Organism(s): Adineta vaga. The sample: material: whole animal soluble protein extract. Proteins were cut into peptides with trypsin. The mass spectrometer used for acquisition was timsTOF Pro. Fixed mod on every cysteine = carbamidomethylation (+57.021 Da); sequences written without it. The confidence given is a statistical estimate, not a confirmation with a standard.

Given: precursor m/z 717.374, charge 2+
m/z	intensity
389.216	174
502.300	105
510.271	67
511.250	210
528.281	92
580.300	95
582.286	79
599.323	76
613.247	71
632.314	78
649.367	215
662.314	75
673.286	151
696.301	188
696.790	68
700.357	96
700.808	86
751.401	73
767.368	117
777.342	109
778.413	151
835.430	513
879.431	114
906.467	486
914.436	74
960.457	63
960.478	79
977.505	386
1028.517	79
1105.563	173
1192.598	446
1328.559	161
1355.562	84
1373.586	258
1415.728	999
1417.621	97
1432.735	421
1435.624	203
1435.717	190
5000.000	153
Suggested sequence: QISQAAGEFLNQK (confidence 99%)
PTMs: none
Matched intensity: 48%
Bond coverage: 9 of 12
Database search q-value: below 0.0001
Residues whose order the peaks leave open: Q1-I2, N11-K13
Matched peaks:
389.216	174	y3
502.300	105	y4
510.271	67	b5-H2O
511.250	210	b5-NH3
528.281	92	b5
580.300	95	unknown
582.286	79	b6-NH3
599.323	76	b6
613.247	71	unknown
632.314	78	unknown
649.367	215	y5
662.314	75	unknown
673.286	151	unknown
696.301	188	unknown
696.790	68	unknown
700.357	96	unknown
700.808	86	unknown
751.401	73	unknown
767.368	117	b8-H2O
777.342	109	unknown
778.413	151	y6
835.430	513	y7
879.431	114	unknown
906.467	486	y8
914.436	74	b9-H2O
960.457	63	unknown
960.478	79	y9-NH3
977.505	386	y9
1028.517	79	b10-NH3
1105.563	173	y10
1192.598	446	y11
1328.559	161	unknown
1355.562	84	unknown
1373.586	258	unknown
1415.728	999	unknown
1417.621	97	unknown
1432.735	421	unknown
1435.624	203	unknown
1435.717	190	unknown
5000.000	153	unknown